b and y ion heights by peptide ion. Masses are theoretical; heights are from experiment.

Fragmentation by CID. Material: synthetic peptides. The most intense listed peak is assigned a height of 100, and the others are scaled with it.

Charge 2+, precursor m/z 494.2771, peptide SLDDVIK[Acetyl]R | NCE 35
175.12 10 y1
201.12 24 b2
316.15 12 b3
345.22 27 y2
394.22 7 y6²⁺
431.18 10 b4
450.76 3 y7²⁺
458.31 73 y3
530.25 26 b5
557.38 14 y4
643.33 9 b6
672.40 23 y5
787.43 100 y6
813.44 13 b7

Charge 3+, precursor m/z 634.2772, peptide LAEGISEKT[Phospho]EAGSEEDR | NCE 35
185.13 1 b2
290.15 3 y2
314.17 4 b3
346.65 3 y6²⁺
371.19 8 b4
382.16 2 y7²⁺
414.73 3 b8²⁺
419.19 10 y3
484.28 14 b5
505.23 7 b9²⁺
537.19 9 y9²⁺
548.23 8 y4
569.76 22 b10²⁺
571.31 5 b6
601.24 100 y10²⁺
605.27 39 b11²⁺
665.76 4 y11²⁺
677.30 4 b13²⁺
692.28 35 y6
700.35 10 b7
709.28 33 y12²⁺
741.82 6 b14²⁺
763.32 18 y7
765.82 5 y13²⁺
794.33 22 y14²⁺
806.34 3 b15²⁺
828.45 10 b8
858.85 20 y15²⁺
863.86 3 b16²⁺
892.36 2 y8
894.37 5 y16²⁺
1009.46 6 b9
1138.50 2 b10
1209.54 2 b11
1353.59 1 b13

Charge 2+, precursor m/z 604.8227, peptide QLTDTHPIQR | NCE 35
376.21 29 y6²⁺
484.25 14 y8²⁺
513.31 100 y4
540.79 29 y9²⁺
650.37 29 y5
696.33 29 b6
751.42 29 y6
793.38 14 b7
967.50 43 y8

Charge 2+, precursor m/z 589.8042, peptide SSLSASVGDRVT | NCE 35
219.13 3 y2
288.16 1 b3
375.19 9 b4
446.22 8 b5
480.74 72 b10²⁺
490.26 11 y4
502.77 7 y10²⁺
530.28 100 b11²⁺
533.26 7 b6
546.29 4 y11²⁺
547.28 60 y5
632.33 10 b7
646.35 15 y6
689.35 3 b8
733.38 34 y7
804.42 14 y8
891.45 15 y9
960.47 40 b10
1004.54 2 y10
1059.54 15 b11

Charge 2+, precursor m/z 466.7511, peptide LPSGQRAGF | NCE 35
166.09 1 y1
211.14 6 b2
223.11 1 y2
298.18 1 b3
355.20 2 b4
361.68 4 y7²⁺
384.21 3 b8²⁺
410.21 100 y8²⁺
450.25 3 y4
578.30 2 y5
635.33 5 y6
722.36 23 y7
819.41 5 y8